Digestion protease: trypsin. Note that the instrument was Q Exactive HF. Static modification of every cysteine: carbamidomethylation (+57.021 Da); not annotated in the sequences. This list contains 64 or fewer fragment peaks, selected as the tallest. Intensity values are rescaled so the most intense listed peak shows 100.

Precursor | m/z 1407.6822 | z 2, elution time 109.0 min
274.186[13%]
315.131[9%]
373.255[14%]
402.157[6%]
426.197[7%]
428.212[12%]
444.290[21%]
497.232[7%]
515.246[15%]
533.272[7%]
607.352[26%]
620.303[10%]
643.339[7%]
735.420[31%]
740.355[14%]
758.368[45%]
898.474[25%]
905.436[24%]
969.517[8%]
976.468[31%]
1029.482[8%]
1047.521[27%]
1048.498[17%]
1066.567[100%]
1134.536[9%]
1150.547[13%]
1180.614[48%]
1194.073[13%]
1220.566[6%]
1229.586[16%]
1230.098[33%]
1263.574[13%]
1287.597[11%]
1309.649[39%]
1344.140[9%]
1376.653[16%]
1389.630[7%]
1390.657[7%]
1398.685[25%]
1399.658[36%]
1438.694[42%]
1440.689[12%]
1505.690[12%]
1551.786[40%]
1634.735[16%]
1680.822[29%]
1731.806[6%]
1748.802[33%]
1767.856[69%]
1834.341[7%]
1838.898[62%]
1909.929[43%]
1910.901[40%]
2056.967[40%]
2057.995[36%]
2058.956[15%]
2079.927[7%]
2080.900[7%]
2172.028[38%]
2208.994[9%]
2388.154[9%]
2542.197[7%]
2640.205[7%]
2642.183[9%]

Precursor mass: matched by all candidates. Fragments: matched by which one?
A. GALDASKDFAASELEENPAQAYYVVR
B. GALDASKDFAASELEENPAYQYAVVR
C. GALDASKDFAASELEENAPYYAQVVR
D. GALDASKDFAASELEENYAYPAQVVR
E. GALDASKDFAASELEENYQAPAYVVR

B

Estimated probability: 0.99
Ions assigned:
y2+	274.186
y3+	373.255
y4+	444.290
y5+	607.352
y6+	735.420
y7+	898.474
y8+	969.517
y9+	1066.567
y10+	1180.614
y11+	1309.649
y12+	1438.694
y13+	1551.786
y14+	1680.822
y15+	1767.856
y16+	1838.898
y17+	1909.929
y18+	2056.967
y19+	2172.028
y20++	1150.547
y21++	1194.073
y22++	1229.586
b5+	428.212
b6+	515.246
b7+	643.339
b8+	758.368
b9+	905.436
b10+	976.468
b11+	1047.521
b12+	1134.536
b13+	1263.574
b14+	1376.653
b15+	1505.690
b16+	1634.735
b17+	1748.802
b20+	2079.927
b25+	2640.205
b6-H2O+	497.232
b8-H2O+	740.355
b11-H2O+	1029.482
precursor-H2O++	1398.685
y22++ 13C	1230.098